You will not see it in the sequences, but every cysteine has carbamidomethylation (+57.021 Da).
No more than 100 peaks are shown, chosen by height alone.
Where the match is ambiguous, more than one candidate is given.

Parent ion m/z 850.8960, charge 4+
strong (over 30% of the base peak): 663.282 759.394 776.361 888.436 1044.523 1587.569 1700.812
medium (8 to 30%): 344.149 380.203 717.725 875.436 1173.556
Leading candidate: AAMM(ox)ELIVDLDDEVM(ox)ENYLEGVEPDEATVK (35%); AAM(ox)MELIVDLDDEVM(ox)ENYLEGVEPDEATVK (25%); none of these (40%)
Measured neutral mass: 3399.555 Da
Annotation for the leading candidate:
380.203: y7^2+
663.282: b6
759.394: y7
776.361: b7
875.436: b8
888.436: y8
1044.523: y10
1173.556: y11

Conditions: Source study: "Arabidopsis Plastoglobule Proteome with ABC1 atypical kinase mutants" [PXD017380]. The material is from Arabidopsis thaliana. Experimental condition: strain: Col-0; time: 2.5 weeks growth; medium: soil, 16 hour photoperiod. Proteolysis was carried out with trypsin. Mass spectrometer used: Q Exactive.